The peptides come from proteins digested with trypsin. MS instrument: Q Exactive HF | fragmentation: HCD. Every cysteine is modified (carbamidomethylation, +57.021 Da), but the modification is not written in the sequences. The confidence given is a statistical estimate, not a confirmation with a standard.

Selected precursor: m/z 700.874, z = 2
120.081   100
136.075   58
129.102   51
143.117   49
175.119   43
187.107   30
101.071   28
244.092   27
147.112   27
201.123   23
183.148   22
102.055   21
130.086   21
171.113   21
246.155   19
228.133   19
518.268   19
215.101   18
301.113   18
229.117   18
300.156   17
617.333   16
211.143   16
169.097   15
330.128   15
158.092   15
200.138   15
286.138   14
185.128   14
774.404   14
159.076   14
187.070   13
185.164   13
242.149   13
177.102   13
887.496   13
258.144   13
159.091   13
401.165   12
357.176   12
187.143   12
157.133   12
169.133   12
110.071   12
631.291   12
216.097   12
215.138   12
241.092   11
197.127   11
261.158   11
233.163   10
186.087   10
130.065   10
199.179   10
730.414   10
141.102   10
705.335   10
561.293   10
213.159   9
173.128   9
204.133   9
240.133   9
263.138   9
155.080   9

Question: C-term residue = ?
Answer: Arginine (R).

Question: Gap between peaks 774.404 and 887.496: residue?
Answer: Observed difference: 113.092. Matching residue: leucine or isoleucine (L/I). Residue mass: 113.084.

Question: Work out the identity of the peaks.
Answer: y(1)-NH3 (158.092), y(1) (175.119), a(2) (187.107), b(2) (215.101), y(2) (246.155), b(3) (330.128), b(4) (401.165), y(5) (561.293), y(7) (774.404), y(8) (887.496)

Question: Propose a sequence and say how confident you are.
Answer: DVDALLNVLSDAR (0.99)

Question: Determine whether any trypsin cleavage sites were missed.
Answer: Count: 0.

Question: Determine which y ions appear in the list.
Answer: y1, y2, y5, y7 and y8.

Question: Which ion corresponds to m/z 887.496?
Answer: Peak m/z 887.496 -> y(8): the last 8 residues (LNVLSDAR), charge 1+.